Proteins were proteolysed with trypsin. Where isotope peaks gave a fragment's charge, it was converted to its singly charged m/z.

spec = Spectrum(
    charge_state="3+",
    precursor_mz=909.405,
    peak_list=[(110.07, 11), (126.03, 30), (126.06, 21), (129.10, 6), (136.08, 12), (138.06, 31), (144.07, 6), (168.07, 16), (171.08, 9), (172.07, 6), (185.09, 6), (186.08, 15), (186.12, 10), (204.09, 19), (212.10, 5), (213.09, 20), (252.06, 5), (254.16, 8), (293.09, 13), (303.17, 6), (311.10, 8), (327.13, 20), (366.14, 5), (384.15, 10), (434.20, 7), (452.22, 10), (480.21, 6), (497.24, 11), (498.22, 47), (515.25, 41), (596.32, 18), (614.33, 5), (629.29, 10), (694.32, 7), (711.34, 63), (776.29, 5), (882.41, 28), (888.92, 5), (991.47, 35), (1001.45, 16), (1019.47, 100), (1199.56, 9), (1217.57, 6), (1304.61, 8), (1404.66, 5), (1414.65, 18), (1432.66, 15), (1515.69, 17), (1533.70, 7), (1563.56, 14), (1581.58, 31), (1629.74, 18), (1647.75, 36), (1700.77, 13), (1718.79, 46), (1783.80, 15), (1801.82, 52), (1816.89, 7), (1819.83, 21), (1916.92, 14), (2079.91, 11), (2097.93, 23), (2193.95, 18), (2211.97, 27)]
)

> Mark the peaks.
ion	m/z
immonium H	110.07
immonium Y	136.08
internal GN	172.07
internal PD-CO	185.09
internal PN	212.10
internal PD	213.09
b2+	254.16
y3+	303.17
internal DNP	327.13
internal PDNG	384.15
y5-H2O+	497.24
y5-NH3+	498.22
y5+	515.25
b5+	596.32
y6+	629.29
b6-NH3+	694.32
b6+	711.34
b8+	882.41
a9+	991.47
b9+	1019.47
b11-H2O+	1199.56
b11+	1217.57
b12+	1304.61
a13+	1404.66
b13-H2O+	1414.65
b13+	1432.66
b14-H2O+	1515.69
b14+	1533.70
b15-H2O+	1629.74
b15+	1647.75
b16-H2O+	1700.77
b16+	1718.79
b17-H2O+	1801.82
b17+	1819.83
b19-H2O+	2079.91
b19+	2097.93
b20-H2O+	2193.95
b20+	2211.97

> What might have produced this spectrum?
- RPNVEN(deam)GNHPTSQTNATYDNPDNGL (confidence 0.95)

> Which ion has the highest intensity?
Assignment for m/z 1019.47: b9+, i.e. the first 9 residues (RPNVENGNH), charge 1+.

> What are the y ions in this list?
y3, y5 and y6.

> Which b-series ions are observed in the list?
b2, b5, b6, b8, b9, b11, b12, b13, b14, b15, b16, b17, b19 and b20.